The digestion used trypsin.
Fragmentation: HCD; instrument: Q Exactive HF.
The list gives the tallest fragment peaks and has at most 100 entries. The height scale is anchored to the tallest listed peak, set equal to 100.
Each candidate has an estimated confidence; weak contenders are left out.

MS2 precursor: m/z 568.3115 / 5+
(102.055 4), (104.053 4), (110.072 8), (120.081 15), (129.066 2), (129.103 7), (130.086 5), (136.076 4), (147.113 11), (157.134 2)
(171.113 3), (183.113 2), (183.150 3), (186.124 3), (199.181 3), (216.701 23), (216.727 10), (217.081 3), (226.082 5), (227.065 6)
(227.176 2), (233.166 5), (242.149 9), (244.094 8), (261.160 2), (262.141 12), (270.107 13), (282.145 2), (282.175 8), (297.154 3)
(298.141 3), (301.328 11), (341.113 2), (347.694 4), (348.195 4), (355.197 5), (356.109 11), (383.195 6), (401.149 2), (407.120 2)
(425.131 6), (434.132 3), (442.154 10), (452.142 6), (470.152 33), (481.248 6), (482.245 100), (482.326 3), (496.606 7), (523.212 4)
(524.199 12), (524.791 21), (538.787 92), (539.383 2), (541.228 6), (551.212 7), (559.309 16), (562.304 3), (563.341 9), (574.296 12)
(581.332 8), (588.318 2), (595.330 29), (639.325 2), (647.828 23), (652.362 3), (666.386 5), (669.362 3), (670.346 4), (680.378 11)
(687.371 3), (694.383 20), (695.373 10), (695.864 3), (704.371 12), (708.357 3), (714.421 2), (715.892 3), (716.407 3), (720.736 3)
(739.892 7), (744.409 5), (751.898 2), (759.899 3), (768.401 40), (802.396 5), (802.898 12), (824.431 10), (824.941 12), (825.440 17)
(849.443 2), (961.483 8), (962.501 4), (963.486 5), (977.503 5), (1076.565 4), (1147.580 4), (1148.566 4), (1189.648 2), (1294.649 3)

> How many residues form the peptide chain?
26 residues in total.

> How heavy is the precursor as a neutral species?
Multiplying (m/z − 1.00728) by 5 gives a neutral mass of 2836.521 Da.

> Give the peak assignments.
y1 +K at 147.11, y2 +D at 262.14, y5 +PTV at 559.31, y6 +Q at 687.37, y7 +H at 824.43, y8 +H at 961.48, y8²⁺ at 481.25, y10 +SV at 1147.58, y10²⁺ at 574.30, y10³⁺ at 383.20, y11 +F at 1294.65, y11²⁺ at 647.83, y12²⁺ +L at 704.37, y13²⁺ +A at 739.89, y14²⁺ +G at 768.40, y15²⁺ +I at 824.94, b5 at 563.34, b5²⁺ at 282.18, b6 +M at 694.38, b6²⁺ at 347.69, b9 +PGD at 963.49, b9²⁺ at 482.25, b10 +I at 1076.57, b10²⁺ at 538.79, b11 +I at 1189.65, b11²⁺ at 595.33, b13²⁺ +IG at 680.38, b14²⁺ +A at 715.89, y1-H2O at 129.10, y1-NH3 at 130.09, y6-H2O at 669.36, y6-NH3 at 670.35, y11-NH3²⁺ at 639.33, y12-H2O²⁺ at 695.37, y12-NH3²⁺ at 695.86, y14-NH3²⁺ at 759.90, b2-NH3²⁺ at 120.08, a6 at 666.39, int. GA at 129.07, int. VA at 171.11, int. II-CO at 199.18, int. II at 227.18, int. LF-CO at 233.17, int. IGA at 242.15, int. LF at 261.16, int. PGD at 270.11, int. MPGD at 401.15, M immonium at 104.05, H immonium at 110.07, y15²⁺ 13C at 825.44

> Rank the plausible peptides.
1. RVVAHMPGDIIIGALFSVHHQPTVDK (prob. 99%)

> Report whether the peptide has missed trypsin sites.
1, on the C-terminal side of R1.